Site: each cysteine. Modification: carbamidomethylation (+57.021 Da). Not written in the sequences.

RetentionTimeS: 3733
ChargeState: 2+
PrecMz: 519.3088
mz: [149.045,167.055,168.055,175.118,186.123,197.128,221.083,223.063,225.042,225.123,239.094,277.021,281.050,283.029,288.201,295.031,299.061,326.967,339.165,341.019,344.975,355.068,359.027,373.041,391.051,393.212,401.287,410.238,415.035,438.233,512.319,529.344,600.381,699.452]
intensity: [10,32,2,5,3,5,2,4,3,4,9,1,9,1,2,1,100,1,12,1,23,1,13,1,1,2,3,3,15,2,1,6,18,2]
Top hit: [-17.0265]-QLNVAQLLR
Confidence: very high
Lower-ranked matches: -
Molecular formula: C46H80N14O13 | Precursor error: +0.1 ppm | Precursor neutral mass: 1036.603 Da
Fragment ions: 175.118 -> y1, 197.128 -> a2, 225.123 -> b2, 288.201 -> y2, 339.165 -> b3, 401.287 -> y3, 410.238 -> a4, 438.233 -> b4, 512.319 -> y4-NH3, 529.344 -> y4, 600.381 -> y5, 699.452 -> y6

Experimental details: The sample was digested using trypsin. MS instrument: Q Exactive | fragmentation: HCD.